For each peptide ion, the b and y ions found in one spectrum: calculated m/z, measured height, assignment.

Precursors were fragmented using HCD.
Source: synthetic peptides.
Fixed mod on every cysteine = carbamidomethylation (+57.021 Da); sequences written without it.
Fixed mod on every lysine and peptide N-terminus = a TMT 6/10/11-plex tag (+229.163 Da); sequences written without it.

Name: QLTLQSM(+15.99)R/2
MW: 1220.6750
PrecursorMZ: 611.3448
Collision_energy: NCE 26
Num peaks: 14
175.119 71 y1
322.154 6 y2
358.229 100 b1
409.186 8 y3
471.313 53 b2
537.245 12 y4
572.361 45 b3
650.329 12 y5
685.445 44 b4
751.377 33 y6
813.503 70 b5
864.461 47 y7
900.535 31 b6
1047.571 24 b7

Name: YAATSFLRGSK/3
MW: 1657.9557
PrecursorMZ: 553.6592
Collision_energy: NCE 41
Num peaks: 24
338.719 4 y4++
376.276 25 y1
393.234 35 b1
395.261 5 y5++
463.308 19 y2
464.271 35 b2
468.795 4 y6++
512.311 6 y7++
520.329 100 y3
535.308 40 b3
562.835 4 y8++
570.324 10 b8++
598.353 13 y9++
633.872 29 y10++
636.355 33 b4
642.351 4 b10++
676.430 2 y4
723.387 60 b5
870.456 28 b6
983.540 9 b7
1023.615 6 y7
1124.662 7 y8
1195.700 5 y9
1266.737 6 y10

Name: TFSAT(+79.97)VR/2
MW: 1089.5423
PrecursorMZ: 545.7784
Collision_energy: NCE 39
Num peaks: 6
175.119 100 y1
274.187 47 y2
331.218 19 b1
478.286 15 b2
565.318 28 b3
636.355 22 b4

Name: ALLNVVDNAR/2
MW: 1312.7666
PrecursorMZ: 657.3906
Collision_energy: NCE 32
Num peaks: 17
175.119 29 y1
246.156 5 y2
301.207 40 b1
360.199 100 y3
414.291 32 b2
475.226 7 y4
527.375 24 b3
574.294 7 y5
641.418 43 b4
673.363 6 y6
740.487 36 b5
787.406 21 y7
839.555 19 b6
900.490 25 y8
954.582 57 b7
1013.574 26 y9
1068.625 9 b8

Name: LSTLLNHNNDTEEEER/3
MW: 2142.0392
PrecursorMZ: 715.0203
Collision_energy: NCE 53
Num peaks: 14
175.119 67 y1
304.162 35 y2
343.254 58 b1
430.286 80 b2
433.204 7 y3
531.334 100 b3
562.247 10 y4
644.418 43 b4
691.289 4 y5
757.502 11 b5
792.337 8 y6
871.545 6 b6
907.364 2 y7
1021.407 1 y8

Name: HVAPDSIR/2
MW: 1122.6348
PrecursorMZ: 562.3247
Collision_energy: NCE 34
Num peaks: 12
175.119 49 y1
367.229 53 b1
375.235 100 y3
418.727 9 b6++
466.298 33 b2
537.335 41 b3
587.315 20 y5
658.352 35 y6
749.414 65 b5
757.420 46 y7
836.446 15 b6
949.530 11 b7

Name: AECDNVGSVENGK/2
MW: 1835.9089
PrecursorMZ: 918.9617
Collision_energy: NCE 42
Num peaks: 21
301.207 55 b1
376.276 25 y1
430.250 52 b2
433.297 48 y2
547.340 37 y3
590.281 15 b3
676.383 28 y4
705.307 100 b4
775.451 10 y5
819.350 61 b5
862.483 10 y6
918.419 17 b6
919.505 35 y7
975.440 16 b7
1018.573 7 y8
1062.472 14 b8
1132.616 6 y9
1161.541 3 b9
1290.583 5 b10
1404.626 2 b11
1407.674 2 y11

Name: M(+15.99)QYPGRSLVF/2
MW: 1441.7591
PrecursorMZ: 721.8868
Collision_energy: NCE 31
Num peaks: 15
166.086 10 y1
265.155 18 y2
377.206 18 b1
489.755 13 b6++
505.264 16 b2
533.271 8 b7++
589.813 35 b8++
639.347 69 b9++
668.328 54 b3
678.393 9 y6
775.446 100 y7
822.402 7 b5
938.509 45 y8
1066.568 61 y9
1178.619 4 b8

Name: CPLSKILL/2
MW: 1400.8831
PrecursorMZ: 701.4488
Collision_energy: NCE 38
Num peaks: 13
245.186 2 y2
390.201 100 b1
487.254 2 b2
506.852 1 y7++
522.817 41 b5++
579.359 53 b6++
600.338 11 b3
635.901 40 b7++
687.370 8 b4
715.528 8 y4
802.560 12 y5
915.644 3 y6
1012.697 49 y7

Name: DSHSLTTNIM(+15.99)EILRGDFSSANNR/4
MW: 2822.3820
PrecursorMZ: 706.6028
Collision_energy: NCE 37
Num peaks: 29
175.119 16 y1
285.148 65 b3++
328.664 100 b4++
345.197 16 b1
385.206 22 b5++
432.229 16 b2
435.730 17 b6++
474.242 3 y4
486.253 6 b7++
543.275 13 b8++
561.274 3 y5
562.266 4 y10++
569.288 26 b3
599.817 7 b9++
618.808 6 y11++
648.306 6 y6
656.320 19 b4
675.350 14 y12++
739.871 19 y13++
769.404 11 b5
795.374 26 y7
813.389 20 y14++
869.931 9 y15++
870.452 12 b6
910.401 3 y8
926.952 8 y16++
967.423 7 y9
977.476 9 y17++
1028.000 13 y18++

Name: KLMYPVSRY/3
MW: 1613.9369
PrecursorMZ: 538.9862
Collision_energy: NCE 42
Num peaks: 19
182.081 7 y1
294.218 40 b1++
338.182 5 y2
350.760 46 b2++
416.280 100 b3++
425.214 8 y3
497.812 93 b4++
524.283 7 y4
546.338 10 b5++
587.428 10 b1
595.872 14 b6++
621.336 60 y5
639.388 11 b7++
700.512 5 b2
784.399 20 y6
831.553 10 b3
915.439 17 y7
994.616 8 b4
1028.523 19 y8

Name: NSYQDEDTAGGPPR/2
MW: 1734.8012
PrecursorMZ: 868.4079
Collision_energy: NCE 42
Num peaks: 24
175.119 23 y1
272.172 8 y2
344.213 67 b1
369.224 33 y3
426.246 19 y4
431.245 51 b2
483.267 17 y5
554.305 18 y6
594.308 30 b3
655.352 100 y7
722.367 23 b4
770.379 13 y8
837.394 35 b5
899.422 34 y9
966.437 8 b6
1014.449 8 y10
1081.464 20 b7
1142.507 4 y11
1182.511 4 b8
1253.548 2 b9
1305.571 4 y12
1310.570 4 b10
1367.591 4 b11
1392.603 4 y13

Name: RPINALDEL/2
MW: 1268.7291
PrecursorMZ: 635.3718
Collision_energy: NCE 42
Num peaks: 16
132.102 15 y1
261.145 1 y2
355.729 42 b4++
376.171 1 y3
386.271 21 b1
391.248 40 b5++
447.790 19 b6++
483.324 2 b2
505.303 100 b7++
569.825 7 b8++
596.408 2 b3
710.451 12 b4
781.488 12 b5
894.572 3 b6
1009.599 12 b7
1138.642 1 b8

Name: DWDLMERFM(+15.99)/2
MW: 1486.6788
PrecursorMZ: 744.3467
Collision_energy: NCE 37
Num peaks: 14
166.053 12 y1
313.122 6 y2
345.197 38 b1
469.223 4 y3
531.276 9 b2
588.289 35 b7++
646.303 100 b3
661.824 5 b8++
759.387 52 b4
842.390 13 y6
890.428 35 b5
957.417 3 y7
1019.471 35 b6
1143.496 9 y8